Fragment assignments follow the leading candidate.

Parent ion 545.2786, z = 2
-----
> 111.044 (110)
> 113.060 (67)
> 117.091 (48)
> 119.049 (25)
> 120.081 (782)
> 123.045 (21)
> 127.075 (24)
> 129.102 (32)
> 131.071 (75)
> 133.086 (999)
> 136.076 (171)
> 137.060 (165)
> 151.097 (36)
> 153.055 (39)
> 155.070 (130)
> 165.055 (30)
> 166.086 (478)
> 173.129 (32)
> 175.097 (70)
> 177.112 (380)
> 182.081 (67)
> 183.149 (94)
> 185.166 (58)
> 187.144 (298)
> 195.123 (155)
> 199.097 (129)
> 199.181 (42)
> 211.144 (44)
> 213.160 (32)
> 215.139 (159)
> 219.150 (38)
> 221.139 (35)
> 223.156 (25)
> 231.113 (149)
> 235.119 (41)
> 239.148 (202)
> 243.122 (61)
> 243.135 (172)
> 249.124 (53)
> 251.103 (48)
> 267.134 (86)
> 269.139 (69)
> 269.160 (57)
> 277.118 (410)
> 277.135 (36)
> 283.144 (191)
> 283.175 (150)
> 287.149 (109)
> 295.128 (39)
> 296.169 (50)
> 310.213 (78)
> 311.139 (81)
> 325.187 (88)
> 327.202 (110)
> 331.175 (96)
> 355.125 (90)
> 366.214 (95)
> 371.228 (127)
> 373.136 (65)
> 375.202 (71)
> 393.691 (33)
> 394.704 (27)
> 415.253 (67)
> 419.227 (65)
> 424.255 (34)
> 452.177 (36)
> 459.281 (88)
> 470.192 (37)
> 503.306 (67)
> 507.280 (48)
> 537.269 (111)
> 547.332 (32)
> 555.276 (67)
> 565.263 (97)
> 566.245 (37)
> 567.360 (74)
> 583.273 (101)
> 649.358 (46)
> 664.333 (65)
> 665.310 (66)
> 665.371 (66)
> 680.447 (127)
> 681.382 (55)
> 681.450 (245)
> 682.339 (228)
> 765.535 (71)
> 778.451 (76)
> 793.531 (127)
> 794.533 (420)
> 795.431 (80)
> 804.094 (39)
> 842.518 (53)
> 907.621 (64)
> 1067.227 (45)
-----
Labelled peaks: {"120.081": "imm. F", "166.086": "y_1+", "277.118": "y_2-H2O+", "682.339": "b_6+", "583.273": "b_5+", "565.263": "b_5-H2O+", "355.125": "b_3-H2O+", "325.187": "int(NPI)", "795.431": "b_7+", "310.213": "int(PIV)", "555.276": "a_5+", "665.310": "b_6-NH3+", "664.333": "b_6-H2O+", "373.136": "b_3+", "507.280": "y_4+", "295.128": "y_2+", "566.245": "b_5-NH3+", "470.192": "b_4+", "452.177": "b_4-H2O+", "424.255": "int(NPIV)"}
Top candidate: EENPIVLEF (near certain)
Mods: none; Monoisotopic mass: 1088.5390 Da; Matched intensity: 28%; Bonds covered: 6 of 8; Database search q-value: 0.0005; Source protein: Kanadaptin (SLC4A1AP, Q9BWU0); Neutral mass: 1088.543 Da; Order not shown by the fragments: E1-N3

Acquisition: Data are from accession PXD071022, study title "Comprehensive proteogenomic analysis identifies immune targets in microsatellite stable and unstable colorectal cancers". Sample species: Homo sapiens. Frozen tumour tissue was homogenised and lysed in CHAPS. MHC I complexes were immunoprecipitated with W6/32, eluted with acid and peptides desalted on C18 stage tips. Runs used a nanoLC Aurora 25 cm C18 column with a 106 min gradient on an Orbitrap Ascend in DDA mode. Conditions of this sample: material: primary tumor tissue (sigmoid colon); clinical group: colon adenocarcinoma; extract: HLA class I peptides (W6/32 immunoprecipitation). There was no protease digestion in this experiment. The mass spectrometer used for acquisition was Orbitrap Ascend.